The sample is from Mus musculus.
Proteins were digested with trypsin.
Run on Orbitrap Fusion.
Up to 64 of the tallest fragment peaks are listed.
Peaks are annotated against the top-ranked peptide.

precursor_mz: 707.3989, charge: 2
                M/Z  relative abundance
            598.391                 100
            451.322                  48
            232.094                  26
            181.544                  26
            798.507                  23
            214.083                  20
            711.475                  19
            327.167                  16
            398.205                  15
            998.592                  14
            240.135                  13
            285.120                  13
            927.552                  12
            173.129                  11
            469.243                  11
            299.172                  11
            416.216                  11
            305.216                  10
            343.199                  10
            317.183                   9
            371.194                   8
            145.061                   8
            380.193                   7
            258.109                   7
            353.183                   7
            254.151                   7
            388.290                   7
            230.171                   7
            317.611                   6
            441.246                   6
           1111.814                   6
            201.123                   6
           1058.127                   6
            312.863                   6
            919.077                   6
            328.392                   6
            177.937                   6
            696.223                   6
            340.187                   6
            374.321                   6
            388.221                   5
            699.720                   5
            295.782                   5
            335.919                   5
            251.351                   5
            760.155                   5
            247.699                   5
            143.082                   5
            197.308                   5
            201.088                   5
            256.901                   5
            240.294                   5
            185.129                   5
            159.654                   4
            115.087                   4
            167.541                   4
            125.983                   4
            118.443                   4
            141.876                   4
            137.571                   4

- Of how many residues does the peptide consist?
  11 residues.

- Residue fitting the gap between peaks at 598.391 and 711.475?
  The match is leucine or isoleucine (L/I): gap 113.084, residue mass 113.084.

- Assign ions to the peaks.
  451.322 y1; 598.391 y2; 711.475 y3; 798.507 y4; 927.552 y5; 998.592 y6; 145.061 b2; 232.094 b3; 416.216 b5; 214.083 b3-H2O; 327.167 b4-H2O; 398.205 b5-H2O; 469.243 b6-H2O; 388.221 a5; 115.087 internal AA-CO; 143.082 internal AA; 173.129 internal SL-CO; 185.129 internal LA; 201.088 internal AE; 201.123 internal SL; 343.199 internal SLAA; 305.216 whole tag

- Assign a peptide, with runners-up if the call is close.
    SGSLAAESIFK(+304.21): 99%